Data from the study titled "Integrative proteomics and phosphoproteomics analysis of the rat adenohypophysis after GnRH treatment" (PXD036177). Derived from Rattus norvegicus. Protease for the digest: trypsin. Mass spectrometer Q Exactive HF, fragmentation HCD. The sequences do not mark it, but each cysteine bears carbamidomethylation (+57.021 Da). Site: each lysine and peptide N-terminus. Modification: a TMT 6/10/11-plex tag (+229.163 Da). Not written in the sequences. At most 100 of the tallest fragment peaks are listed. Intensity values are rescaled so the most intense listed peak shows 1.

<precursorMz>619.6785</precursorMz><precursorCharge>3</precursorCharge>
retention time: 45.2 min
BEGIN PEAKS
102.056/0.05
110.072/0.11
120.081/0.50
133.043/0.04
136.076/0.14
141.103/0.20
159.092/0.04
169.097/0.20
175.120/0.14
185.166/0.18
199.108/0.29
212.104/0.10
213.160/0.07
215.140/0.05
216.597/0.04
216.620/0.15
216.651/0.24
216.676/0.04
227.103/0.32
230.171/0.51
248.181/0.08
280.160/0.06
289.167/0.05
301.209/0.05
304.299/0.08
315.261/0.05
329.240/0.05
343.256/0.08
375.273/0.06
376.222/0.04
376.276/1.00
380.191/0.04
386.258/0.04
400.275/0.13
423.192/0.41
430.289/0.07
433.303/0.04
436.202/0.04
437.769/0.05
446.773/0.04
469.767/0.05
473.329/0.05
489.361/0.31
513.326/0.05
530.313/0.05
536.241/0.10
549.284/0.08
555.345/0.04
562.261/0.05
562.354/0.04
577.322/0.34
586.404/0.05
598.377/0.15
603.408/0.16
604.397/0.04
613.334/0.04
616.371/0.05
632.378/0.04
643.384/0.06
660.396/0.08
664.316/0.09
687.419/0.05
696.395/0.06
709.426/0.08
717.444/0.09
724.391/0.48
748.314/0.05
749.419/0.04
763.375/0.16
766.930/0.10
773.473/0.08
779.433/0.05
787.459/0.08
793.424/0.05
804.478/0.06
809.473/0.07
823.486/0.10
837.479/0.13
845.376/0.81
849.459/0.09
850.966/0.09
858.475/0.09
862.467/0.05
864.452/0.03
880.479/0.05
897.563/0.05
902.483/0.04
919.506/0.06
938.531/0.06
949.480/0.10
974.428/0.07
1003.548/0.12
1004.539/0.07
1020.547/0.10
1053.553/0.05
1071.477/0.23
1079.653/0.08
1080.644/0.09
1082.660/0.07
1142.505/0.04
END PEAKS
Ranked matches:
1) VTM(+15.99)FLTDSNNIK	0.99
Formula: C76[13C]8H139N17[15N]2O25S
Calculated monoisotopic mass: 1856.0119 Da
Explained intensity: 36%
Cleavages seen: 11 of 11
Source protein: Lysine--tRNA ligase (Kars1, Q5XIM7)
Taxon: Rattus norvegicus
Order not shown by the fragments: none
Peaks accounted for: 120.081 -> Imm-F, 230.171 -> whole tag, 329.240 -> b1, 376.276 -> y1, 430.289 -> b2, 489.361 -> y2, 513.326 -> b3-CH4SO, 577.322 -> b3, 603.408 -> y3, 660.396 -> b4-CH4SO, 696.395 -> a4, 717.444 -> y4, 724.391 -> b4, 773.473 -> b5-CH4SO, 787.459 -> y5-NH3, 804.478 -> y5, 837.479 -> b5, 902.483 -> y6-NH3, 919.506 -> y6, 938.531 -> b6, 1020.547 -> y7, 1053.553 -> b7